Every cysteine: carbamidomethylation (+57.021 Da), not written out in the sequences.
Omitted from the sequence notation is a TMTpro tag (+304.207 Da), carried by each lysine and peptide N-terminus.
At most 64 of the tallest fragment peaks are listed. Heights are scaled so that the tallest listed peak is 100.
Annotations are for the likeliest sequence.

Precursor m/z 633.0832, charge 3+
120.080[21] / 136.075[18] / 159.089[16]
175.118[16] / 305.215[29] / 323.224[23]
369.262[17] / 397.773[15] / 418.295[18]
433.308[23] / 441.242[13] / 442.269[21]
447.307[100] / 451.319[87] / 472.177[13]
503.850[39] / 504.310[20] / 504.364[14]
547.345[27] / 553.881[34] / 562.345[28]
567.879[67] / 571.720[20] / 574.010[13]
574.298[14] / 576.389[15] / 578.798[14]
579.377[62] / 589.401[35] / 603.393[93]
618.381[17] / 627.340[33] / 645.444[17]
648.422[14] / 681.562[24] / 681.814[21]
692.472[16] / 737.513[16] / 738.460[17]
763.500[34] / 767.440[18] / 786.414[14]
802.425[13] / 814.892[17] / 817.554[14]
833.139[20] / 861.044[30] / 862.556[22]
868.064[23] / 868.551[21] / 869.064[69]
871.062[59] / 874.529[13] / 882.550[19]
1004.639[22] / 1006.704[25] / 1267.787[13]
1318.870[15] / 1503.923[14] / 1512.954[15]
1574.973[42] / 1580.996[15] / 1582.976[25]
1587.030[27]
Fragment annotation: 305.215 (intact tag); 369.262 (b1 2+); 397.773 (b2 2+); 433.308 (y1-H2O); 441.242 (internal QAIQ); 447.307 (b3 2+); 451.319 (y1); 503.850 (b4 2+); 562.345 (y2-NH3); 567.879 (b5 2+); 579.377 (y2); 603.393 (b6 2+); 737.513 (b1); 763.500 (y4); 874.529 (y5-NH3); 1004.639 (y6); 1318.870 (b7)
Best candidate: KGVIQAIQK
Posterior probability: 99%
PTMs: only the fixed ones
Elemental formula: C68[13C]21H156N16[15N]6O21
Calculated mass: 1896.2342 Da
Error: -3.4 ppm
Explained intensity: 40%
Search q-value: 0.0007
From protein: Reticulon-4 (RTN4, Q9NQC3)
Protein positions: 1058-1066
Taxon: Homo sapiens
Precursor neutral mass: 1896.228 Da
Peptide ends: one end was not made by the enzyme

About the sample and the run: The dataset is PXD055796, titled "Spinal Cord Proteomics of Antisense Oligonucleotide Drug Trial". The material is from Homo sapiens. Conditions of this sample: run type: fraction series; material: spinal cord tissue; extract: high-pH reversed-phase peptide fraction; fraction: 43. enzyme=trypsin. MS/MS on Orbitrap Astral, fragmentation by HCD.